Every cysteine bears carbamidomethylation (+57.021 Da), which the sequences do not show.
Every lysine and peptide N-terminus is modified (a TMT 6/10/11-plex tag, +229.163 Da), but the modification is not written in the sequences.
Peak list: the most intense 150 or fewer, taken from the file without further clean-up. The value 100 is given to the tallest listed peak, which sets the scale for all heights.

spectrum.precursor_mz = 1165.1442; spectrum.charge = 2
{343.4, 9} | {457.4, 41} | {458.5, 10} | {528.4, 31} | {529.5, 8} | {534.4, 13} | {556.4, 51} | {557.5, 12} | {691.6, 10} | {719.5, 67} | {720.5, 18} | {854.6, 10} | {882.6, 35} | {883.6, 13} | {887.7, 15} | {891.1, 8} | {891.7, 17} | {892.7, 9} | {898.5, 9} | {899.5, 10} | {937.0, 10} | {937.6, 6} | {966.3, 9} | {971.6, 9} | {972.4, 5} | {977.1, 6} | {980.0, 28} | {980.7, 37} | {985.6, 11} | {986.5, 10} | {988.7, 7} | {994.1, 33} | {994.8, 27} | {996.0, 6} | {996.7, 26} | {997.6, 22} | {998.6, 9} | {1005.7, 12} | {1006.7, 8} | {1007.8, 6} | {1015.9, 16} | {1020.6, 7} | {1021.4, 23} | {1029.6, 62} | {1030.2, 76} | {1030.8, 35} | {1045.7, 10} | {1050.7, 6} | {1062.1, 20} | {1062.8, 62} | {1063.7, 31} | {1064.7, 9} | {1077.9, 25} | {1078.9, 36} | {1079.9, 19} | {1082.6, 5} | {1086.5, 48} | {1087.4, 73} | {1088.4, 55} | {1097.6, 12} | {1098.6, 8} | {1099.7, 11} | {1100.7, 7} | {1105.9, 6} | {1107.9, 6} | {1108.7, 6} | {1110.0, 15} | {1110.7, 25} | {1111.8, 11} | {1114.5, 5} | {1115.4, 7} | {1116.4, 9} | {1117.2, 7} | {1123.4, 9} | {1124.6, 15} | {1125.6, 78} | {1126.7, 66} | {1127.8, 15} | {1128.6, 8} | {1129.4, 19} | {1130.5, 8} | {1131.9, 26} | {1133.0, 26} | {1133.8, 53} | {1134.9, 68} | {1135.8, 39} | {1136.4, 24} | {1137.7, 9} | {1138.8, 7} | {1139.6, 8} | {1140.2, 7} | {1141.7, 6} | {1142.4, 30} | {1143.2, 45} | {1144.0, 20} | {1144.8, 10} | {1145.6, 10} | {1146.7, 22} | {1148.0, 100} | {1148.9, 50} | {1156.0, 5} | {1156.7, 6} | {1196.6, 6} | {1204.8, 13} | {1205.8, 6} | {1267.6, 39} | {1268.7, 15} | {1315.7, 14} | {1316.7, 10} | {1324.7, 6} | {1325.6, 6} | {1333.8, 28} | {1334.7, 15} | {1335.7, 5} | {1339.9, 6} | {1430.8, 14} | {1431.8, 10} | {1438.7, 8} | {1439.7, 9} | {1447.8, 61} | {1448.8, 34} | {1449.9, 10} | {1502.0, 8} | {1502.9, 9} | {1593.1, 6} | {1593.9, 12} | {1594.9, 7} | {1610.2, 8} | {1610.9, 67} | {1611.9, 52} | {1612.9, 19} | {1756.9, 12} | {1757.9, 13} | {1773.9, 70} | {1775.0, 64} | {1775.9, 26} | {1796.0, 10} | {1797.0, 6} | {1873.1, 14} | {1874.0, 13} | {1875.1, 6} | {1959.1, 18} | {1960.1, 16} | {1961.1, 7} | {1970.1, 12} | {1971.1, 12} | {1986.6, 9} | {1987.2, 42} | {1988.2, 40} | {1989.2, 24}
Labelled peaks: 534.4: y4 | 891.7: y5 +K | 1005.7: y6 +N | 1062.8: y7 +G | 1133.8: y8 +A | 1204.8: y9 +A | 1333.8: y10 +E | 1447.8: y11 +N | 1610.9: y12 +Y | 1773.9: y13 +Y | 887.7: y13^2+ | 1873.1: y14 +V | 937.0: y14^2+ | 1987.2: y15 +N | 994.1: y15^2+ | 343.4: b1 +I | 457.4: b2 +N | 556.4: b3 +V | 719.5: b4 +Y | 882.6: b5 +Y | 996.7: b6 +N | 1125.6: b7 +E | 1196.6: b8 +A | 1267.6: b9 +A | 1324.7: b10 +G | 1438.7: b11 +N | 1796.0: b12 +K | 1959.1: b13 +Y | 988.7: y6-17 | 1045.7: y7-17 | 1315.7: y10-18 | 1430.8: y11-17 | 1593.9: y12-17 | 1756.9: y13-17 | 1970.1: y15-17 | 1108.7: b7-17 | 528.4: a3 | 691.6: a4 | 854.6: a5 | 1097.6: a7 | 458.5: b2 M+1 | 557.5: b3 M+1 | 720.5: b4 M+1 | 883.6: b5 M+1 | 892.7: y5 M+1 | 1006.7: y6 M+1 | 1063.7: y7 M+1 | 1126.7: b7 M+1 | 1205.8: y9 M+1 | 1268.7: b9 M+1 | 1316.7: y10-18 M+1 | 1325.6: b10 M+1 | 1334.7: y10 M+1 | 1431.8: y11-17 M+1 | 1448.8: y11 M+1 | 1594.9: y12-17 M+1 | 1611.9: y12 M+1 | 1757.9: y13-17 M+1 | 1775.0: y13 M+1 | 1797.0: b12 M+1 | 1874.0: y14 M+1 | 1960.1: b13 M+1 | 1971.1: y15-17 M+1 | 1988.2: y15 M+1
Suggested sequence: INVYYNEAAGNKYVPR (confidence 99%)
Monoisotopic mass: 2328.2632 Da
Error: +4.6 ppm
Explained intensity: 49%
Neutral mass: 2328.274 Da
Order taken from the database: V14-R16

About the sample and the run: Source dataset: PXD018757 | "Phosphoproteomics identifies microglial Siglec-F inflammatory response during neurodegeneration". Derived from Mus musculus. Conditions of this sample: method: TMT labelled, phosphopeptide enrichment, LC-MS/MS. Digestion: trypsin. Fragmentation | CID. MS2 resolution: low (0.5 m/z tolerance).